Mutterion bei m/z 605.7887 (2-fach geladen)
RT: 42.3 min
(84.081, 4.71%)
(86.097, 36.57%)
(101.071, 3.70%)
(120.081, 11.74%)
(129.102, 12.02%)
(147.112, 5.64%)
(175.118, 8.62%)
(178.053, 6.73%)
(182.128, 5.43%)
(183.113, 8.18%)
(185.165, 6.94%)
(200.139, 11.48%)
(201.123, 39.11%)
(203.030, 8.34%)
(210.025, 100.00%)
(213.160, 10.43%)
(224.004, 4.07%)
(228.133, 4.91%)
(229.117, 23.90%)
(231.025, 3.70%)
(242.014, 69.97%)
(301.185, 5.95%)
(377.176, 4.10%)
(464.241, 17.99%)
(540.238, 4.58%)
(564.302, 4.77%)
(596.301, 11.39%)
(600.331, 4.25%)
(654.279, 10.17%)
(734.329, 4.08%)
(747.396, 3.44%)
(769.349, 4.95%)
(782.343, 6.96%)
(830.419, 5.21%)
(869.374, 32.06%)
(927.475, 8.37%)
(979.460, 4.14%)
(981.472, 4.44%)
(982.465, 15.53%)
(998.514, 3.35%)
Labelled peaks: 175.118: y_1 | 377.176: y_3 | 540.238: y_4 | 654.279: y_5 | 782.343: y_6 | 869.374: y_7 | 982.465: y_8 | 229.117: b_2 | 201.123: a_2 | 86.097: immonium L/I | 101.071: immonium Q
Peptide: DIISQNYSDR
ID confidence: high
PTMs: none; Molecular formula: C50H79N15O20; Calculated mass: 1209.5626 Da; Precursor mass error: +0.2 ppm; Backbone bonds with an ion: 7 of 9; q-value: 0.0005; Protein: Sporulation-specific protein 22 (SPO22, P40511); Position in protein: 478-487; Observed mass: 1209.563 Da

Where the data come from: In terms of species, the sample is from Saccharomyces cerevisiae. Sample details: strain: VBD2070; material: meiotic cells; genotype: ndt80 deletion, Exo1-TAP, inducible CDC5; treatment: CDC5 induction; time: 8 h 15 min in meiosis (1 h 15 min after CDC5 induction); medium: sporulation medium; extract: Exo1-TAP pull-down, excised gel band. The proteins were cleaved with trypsin. Acquisition details: instrument Q Exactive HF-X, fragmentation HCD.